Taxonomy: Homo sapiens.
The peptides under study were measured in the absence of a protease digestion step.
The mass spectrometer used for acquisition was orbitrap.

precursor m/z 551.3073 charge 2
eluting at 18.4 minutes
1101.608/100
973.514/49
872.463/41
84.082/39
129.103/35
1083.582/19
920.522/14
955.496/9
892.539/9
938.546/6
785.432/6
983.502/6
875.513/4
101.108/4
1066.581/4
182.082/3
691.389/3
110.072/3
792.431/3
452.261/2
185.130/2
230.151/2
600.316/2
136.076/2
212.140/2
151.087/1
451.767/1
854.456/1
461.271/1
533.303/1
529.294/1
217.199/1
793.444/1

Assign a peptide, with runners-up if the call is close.
KTSGKRYVY (99%)

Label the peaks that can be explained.
y(1) 182.082, y(4) 600.316, y(6) 785.432, y(7) 872.463, y(8) 973.514, b(2) 230.151, y(7)-H2O 854.456, y(8)-H2O 955.496, b(2)-H2O 212.140, b(8)-H2O^2+ 451.767, b(8)-NH3^2+ 452.261, a(1) 101.108, precursor 1101.608, imm. K-NH3 84.082, imm. Y 136.076

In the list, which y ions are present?
y1, y4, y6, y7 and y8.

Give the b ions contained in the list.
b2.

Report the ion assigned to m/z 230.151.
m/z 230.151 is assigned as b(2), that is, the first 2 residues (KT), charge 1+.